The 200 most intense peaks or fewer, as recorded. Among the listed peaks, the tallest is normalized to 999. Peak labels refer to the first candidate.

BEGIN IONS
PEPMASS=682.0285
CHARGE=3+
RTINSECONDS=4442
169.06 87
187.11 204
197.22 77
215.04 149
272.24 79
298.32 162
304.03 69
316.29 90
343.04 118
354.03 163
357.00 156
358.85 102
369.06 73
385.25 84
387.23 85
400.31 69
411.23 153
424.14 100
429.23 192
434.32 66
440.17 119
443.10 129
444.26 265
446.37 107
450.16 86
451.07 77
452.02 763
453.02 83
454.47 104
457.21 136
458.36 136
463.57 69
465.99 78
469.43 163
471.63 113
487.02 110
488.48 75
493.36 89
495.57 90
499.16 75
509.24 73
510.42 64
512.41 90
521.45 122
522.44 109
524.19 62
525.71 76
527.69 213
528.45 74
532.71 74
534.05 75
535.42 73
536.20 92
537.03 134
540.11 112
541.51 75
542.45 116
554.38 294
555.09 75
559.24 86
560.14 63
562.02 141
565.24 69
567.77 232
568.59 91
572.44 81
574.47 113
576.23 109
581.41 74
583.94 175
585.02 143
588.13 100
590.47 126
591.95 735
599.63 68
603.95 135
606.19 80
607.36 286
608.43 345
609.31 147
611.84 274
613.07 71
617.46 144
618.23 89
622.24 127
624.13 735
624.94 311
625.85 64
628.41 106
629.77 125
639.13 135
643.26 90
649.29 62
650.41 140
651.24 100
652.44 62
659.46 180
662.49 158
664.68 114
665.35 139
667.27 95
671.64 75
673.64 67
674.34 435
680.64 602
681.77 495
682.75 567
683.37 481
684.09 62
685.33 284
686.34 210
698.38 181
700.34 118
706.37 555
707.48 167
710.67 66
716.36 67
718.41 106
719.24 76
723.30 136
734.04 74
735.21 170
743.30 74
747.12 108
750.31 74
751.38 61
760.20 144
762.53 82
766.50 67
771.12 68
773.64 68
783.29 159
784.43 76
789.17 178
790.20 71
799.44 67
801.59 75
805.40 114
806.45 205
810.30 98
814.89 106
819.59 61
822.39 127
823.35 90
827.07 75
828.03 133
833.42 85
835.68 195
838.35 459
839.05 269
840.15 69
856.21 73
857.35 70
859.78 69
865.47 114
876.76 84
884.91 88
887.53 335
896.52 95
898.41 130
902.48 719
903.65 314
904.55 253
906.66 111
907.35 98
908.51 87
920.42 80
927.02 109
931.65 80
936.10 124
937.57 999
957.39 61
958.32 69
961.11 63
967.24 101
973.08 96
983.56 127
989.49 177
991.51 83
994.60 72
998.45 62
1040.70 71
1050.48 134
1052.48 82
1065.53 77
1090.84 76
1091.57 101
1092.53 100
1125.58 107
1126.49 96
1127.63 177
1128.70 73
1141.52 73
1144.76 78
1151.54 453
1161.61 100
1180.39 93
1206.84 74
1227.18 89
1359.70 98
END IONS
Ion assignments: 187.11 -> y2 +PA, 444.26 -> y4 +TR, 607.36 -> y5 +Y, 706.37 -> y6 +V, 805.40 -> y7 +V, 902.48 -> y8 +P, 452.02 -> y8++, 989.49 -> y9 +S, 1161.61 -> y11 +AT, 581.41 -> y11++, 1359.70 -> y13 +PT, 685.33 -> b7, 169.06 -> y2-H2O, 707.48 -> y6 isotope, 903.65 -> y8 isotope
Likeliest peptide: IDSVAAQPTATSPVVYTRPA (very high)
Calculated monoisotopic mass: 2043.0637 Da
Matched intensity: 14%
Observed mass: 2043.064 Da
Termini: one end was not made by the enzyme
Order not fixed by the main ion series: I1-Q7, P8-T9, A10-T11, T17-R18, P19-A20

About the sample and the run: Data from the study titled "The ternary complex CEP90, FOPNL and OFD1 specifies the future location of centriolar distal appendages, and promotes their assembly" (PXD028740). The sample was prepared from Homo sapiens. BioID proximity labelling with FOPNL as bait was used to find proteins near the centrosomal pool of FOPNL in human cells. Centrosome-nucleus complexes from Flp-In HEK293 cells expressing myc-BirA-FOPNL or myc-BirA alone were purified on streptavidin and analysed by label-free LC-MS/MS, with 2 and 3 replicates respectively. Experimental condition: strain: HEK293 Flp-In T-REx; material: centrosome-nucleus complexes; extract: streptavidin pull-down (BioID). enzyme=trypsin. Run on Orbitrap Fusion, fragmented with CID. Fragment masses are of low resolution, good to about 0.5 m/z.